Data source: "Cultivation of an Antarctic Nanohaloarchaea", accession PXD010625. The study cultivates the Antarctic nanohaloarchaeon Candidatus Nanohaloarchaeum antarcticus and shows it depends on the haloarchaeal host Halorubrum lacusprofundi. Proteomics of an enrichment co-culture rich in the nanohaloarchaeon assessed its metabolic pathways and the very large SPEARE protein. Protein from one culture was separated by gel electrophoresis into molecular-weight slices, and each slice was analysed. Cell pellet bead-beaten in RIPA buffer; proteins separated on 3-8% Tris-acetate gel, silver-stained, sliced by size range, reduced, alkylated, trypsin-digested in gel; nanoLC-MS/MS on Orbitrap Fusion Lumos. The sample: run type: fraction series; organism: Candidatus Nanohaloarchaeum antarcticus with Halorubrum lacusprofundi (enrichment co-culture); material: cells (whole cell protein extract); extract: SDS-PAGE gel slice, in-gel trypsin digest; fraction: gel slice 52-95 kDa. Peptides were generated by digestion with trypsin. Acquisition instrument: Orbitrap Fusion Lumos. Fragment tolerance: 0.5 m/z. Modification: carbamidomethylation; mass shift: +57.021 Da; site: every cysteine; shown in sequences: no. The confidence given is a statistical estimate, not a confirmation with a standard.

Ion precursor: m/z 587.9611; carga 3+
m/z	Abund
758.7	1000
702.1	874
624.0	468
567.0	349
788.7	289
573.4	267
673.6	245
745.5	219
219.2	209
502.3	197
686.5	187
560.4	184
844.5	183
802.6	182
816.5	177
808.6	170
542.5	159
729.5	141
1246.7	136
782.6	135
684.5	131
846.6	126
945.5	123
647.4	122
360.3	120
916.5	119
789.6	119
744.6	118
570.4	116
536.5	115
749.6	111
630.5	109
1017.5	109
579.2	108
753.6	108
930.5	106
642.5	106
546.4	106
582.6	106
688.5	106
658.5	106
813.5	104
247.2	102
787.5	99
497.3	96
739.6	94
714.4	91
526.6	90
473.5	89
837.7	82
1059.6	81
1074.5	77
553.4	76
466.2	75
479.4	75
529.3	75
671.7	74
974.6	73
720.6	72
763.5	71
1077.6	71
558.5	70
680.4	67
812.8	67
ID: M(ox)VLGVGDEEAAKLEER (0.99)
Elemental formula: C73H124N20O28S; Precursor mass error: +0.0 ppm; Intensity explained: 45%; Cleavages seen: 10 of 15; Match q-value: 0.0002; Measured neutral mass: 1760.861 Da
Ion assignments:
mz,ion
546.4,y4+
745.5,y6+
816.5,y7+
945.5,y8+
473.5,y8++
1074.5,y9+
1246.7,y11+
624.0,y11++
673.6,y12++
702.1,y13++
758.7,y14++
247.2,b2+
360.3,b3+
573.4,b6+
688.5,b7+
1017.5,b10+
749.6,y14-H2O++
219.2,a2+